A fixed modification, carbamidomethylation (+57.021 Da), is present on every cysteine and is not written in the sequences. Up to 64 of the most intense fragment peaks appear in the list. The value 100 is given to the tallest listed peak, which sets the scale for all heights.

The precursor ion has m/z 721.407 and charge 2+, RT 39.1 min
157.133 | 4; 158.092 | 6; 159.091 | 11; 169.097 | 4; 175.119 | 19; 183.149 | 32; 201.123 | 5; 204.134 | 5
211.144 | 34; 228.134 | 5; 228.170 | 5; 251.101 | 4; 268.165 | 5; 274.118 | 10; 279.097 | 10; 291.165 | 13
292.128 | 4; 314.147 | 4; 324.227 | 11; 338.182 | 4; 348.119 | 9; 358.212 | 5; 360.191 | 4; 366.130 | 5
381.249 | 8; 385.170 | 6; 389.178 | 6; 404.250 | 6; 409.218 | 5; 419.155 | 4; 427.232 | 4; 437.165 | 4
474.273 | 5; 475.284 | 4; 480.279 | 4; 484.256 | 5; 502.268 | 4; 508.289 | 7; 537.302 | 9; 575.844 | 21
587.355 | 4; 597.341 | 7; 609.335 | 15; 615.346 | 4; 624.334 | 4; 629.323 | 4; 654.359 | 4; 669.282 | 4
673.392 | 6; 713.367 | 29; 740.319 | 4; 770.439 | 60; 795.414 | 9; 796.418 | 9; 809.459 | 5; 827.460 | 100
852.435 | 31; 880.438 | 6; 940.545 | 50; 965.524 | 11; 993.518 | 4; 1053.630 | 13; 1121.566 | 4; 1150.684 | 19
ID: GSFPLLGPPTAISGK
Confidence: confident
Elemental formula: C67H108N16O19
Bonds covered: 10 of 14
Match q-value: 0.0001
Neutral mass: 1440.799 Da
Fragment matches:
- y(2), 204.134
- y(3), 291.165
- y(4), 404.250
- y(5), 475.284
- y(7), 673.392
- y(8), 770.439
- y(9), 827.460
- y(10), 940.545
- y(11), 1053.630
- y(12), 1150.684
- y(12)++, 575.844
- b(3), 292.128
- b(4), 389.178
- b(5), 502.268
- b(6), 615.346
- y(9)-H2O, 809.459
- b(3)-H2O, 274.118
- b(5)-H2O, 484.256
- b(6)-H2O, 597.341
- b(7)-H2O, 654.359
- a(5), 474.273
- a(6), 587.355
- internal PL-CO, 183.149
- internal IS, 201.123
- internal PL, 211.144
- internal LGP, 268.165
- internal PLL, 324.227
- internal FPL, 358.212
- internal PLLG, 381.249
- internal PPTAI, 480.279

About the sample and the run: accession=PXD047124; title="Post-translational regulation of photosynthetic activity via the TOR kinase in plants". Sample source (organism): Nicotiana benthamiana. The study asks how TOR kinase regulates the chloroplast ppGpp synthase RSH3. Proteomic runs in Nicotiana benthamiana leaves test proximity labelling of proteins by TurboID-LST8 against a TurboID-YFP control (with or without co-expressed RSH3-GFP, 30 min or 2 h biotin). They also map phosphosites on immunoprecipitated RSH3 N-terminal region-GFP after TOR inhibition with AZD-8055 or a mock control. Sample details: material: leaf; treatment: biotin labelling; time: 2 h; extract: streptavidin enrichment of biotinylated proteins. The protein sample was treated with trypsin for digestion. Mass spectrometer: Q Exactive. Fragmentation method: HCD.